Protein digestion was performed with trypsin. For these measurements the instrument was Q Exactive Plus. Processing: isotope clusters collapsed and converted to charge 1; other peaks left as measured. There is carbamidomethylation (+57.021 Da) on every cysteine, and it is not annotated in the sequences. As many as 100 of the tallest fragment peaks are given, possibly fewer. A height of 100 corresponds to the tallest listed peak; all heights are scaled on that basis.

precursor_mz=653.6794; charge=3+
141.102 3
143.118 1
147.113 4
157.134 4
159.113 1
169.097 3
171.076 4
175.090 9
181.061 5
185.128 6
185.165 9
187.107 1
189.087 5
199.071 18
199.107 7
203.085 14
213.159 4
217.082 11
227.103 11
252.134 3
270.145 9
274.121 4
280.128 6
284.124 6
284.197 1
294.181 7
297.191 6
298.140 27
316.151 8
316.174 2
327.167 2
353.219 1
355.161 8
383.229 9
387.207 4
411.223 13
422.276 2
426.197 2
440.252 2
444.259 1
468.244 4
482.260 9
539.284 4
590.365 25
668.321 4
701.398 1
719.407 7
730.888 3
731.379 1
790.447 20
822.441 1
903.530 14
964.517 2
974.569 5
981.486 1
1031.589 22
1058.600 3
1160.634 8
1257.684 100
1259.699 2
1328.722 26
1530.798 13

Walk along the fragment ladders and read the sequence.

The neutral mass calculated from the precursor m/z 653.6794 and charge 3+ is 1958.016 Da.

y fragments, read from the C-terminus, starting with one water and one proton (19.018):
y1 147.113: +128.095 = K
y2 294.181: +147.068 = F
y3 422.276: +128.095 = K
y5 590.365: +168.089 = a gap that may be A + P (this step gives no order)
y6 719.407: +129.042 = E
y7 790.447: +71.040 = A
y8 903.530: +113.083 = L/I
y9 974.569: +71.039 = A
y10 1031.589: +57.020 = G
y11 1160.634: +129.045 = E
y12 1257.684: +97.050 = P
y13 1328.722: +71.038 = A
y15 1530.798: +202.076 = a gap that may be A + M, or D + S, or T + T (this step gives no order)
Difference between MH+ and the last y ion: 428.23 = a gap that this step does not resolve

Start at 1.007 (a proton) and follow the b series from the N-terminus:
b2 217.082: +216.075 = a gap that may be D + T, or E + S (this step gives no order)
b3 316.151: +99.069 = V

The complement of y 1530.798 lies 113.08 from b 316.151: L/I

These singly charged ions give only part of the sequence: {216.075}VL{202.076}APEGALAE{168.089}KFK. Leu and Ile weigh the same, so both are written L.

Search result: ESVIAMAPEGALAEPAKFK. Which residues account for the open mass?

216.075: ES, 216.075 by calculation
202.076: AM, 202.078 by calculation
168.089: PA, 168.090 by calculation
Whole peptide: calculated 1958.018 Da, measured 1958.016.

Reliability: 99%
Fragment ions:
ion	m/z
internal AP-CO	141.102
y(1)	147.113
internal IA-CO	157.134
internal SV-CO	159.113
internal AP	169.097
internal AM-CO	175.090
internal IA	185.128
internal VI-CO	185.165
internal SV	187.107
a(2)	189.087
b(2)-H2O	199.071
internal PE-CO	199.107
internal AM	203.085
internal VI	213.159
b(2)	217.082
internal PE	227.103
internal AMA	274.121
internal PEG	284.124
internal VIA	284.197
y(2)	294.181
internal PAK	297.191
b(3)-H2O	298.140
b(3)	316.151
internal APEG	355.161
internal IAMA	387.207
b(4)-H2O	411.223
y(3)	422.276
internal PAKF	444.259
internal PEGAL	468.244
b(5)-H2O	482.260
internal PEGALA	539.284
y(5)	590.365
y(6)-H2O	701.398
y(6)	719.407
y(7)	790.447
y(16)(2+)	822.441
y(8)	903.530
y(9)	974.569
y(10)	1031.589
y(11)	1160.634
y(12)	1257.684
y(13)	1328.722
y(15)	1530.798